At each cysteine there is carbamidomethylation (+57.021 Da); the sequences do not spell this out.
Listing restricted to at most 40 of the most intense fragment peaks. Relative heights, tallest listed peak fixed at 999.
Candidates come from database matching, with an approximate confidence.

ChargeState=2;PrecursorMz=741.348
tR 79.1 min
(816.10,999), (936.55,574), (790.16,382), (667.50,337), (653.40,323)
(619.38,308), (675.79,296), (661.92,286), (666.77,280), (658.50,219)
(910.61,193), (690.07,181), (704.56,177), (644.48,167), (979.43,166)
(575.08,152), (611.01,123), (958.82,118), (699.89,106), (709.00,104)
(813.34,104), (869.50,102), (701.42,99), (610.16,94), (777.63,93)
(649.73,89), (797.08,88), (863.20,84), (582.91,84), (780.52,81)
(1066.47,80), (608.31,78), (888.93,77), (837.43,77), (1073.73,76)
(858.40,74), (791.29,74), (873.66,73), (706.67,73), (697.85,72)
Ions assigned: 910.61 -> y8 | 701.42 -> b6 | 979.43 -> b8 | 619.38 -> b11++
ID: DNSVREDYSNGLL (high)
Chemical formula: C61H96N18O25; Calculated mass: 1480.6794 Da; Taxon: Schizosaccharomyces pombe; Neutral mass: 1480.681 Da; Order not fixed by the main ion series: D1-R5, D7-Y8, S9-G11

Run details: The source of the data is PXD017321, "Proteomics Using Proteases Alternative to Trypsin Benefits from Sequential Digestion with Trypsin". Sample from Schizosaccharomyces pombe OY26. Recorded for this sample: strain: oy26; material: whole cell lysate; extract: in-gel digest with AspN. The proteins underwent Asp-N digestion. Measured on LTQ Orbitrap Elite (CID). The fragment scans are low resolution (about ±0.5 m/z).